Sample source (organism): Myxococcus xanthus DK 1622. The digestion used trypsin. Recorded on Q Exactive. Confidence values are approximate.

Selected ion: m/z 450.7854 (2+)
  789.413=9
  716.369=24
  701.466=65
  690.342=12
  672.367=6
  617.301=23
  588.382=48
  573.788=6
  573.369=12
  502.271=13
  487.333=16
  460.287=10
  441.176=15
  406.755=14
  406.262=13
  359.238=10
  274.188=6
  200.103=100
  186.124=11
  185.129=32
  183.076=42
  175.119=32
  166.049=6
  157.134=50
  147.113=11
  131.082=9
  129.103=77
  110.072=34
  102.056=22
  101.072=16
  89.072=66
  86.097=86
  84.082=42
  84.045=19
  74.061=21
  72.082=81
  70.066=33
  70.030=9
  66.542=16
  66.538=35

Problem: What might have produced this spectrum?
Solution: AQLTAIRK
Certainty: firm, 99%
Close rivals: none

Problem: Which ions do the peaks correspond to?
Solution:
74.061 imm T
84.045 imm Q-17
84.082 imm K-17
86.097 imm L/I
101.072 imm Q
129.103 y(1)-18
147.113 y(1)
183.076 b(2)-17
200.103 b(2)
406.262 y(7)-18(2+)
406.755 y(7)-17(2+)
487.333 y(4)
588.382 y(5)
701.466 y(6)